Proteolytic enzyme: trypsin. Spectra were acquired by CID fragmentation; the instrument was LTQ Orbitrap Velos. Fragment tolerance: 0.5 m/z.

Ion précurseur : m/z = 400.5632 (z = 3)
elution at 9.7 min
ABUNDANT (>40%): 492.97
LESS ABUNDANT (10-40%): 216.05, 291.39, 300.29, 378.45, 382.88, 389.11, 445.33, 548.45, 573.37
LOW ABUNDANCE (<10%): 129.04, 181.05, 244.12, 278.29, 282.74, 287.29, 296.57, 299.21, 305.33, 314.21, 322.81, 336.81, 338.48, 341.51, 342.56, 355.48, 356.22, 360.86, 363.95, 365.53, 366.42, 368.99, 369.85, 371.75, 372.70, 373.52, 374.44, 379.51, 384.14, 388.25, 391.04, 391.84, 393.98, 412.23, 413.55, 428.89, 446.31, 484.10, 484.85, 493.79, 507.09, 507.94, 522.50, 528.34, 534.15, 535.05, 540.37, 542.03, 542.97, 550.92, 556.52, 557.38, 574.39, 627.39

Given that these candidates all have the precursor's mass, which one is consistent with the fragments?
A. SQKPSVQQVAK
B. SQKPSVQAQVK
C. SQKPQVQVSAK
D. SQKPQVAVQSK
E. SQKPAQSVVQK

B, SQKPSVQAQVK.

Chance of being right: 99%
Peak labels: y9 2+ = 492.97 | y5 = 573.37 | y4 = 445.33 | b7 2+ = 378.45 | b2 = 216.05 | b6-H2O 2+ = 305.33 | b6 2+ = 314.21 | y5 13C = 574.39 | b6 = 627.39 | y4 13C = 446.31 | b5 = 528.34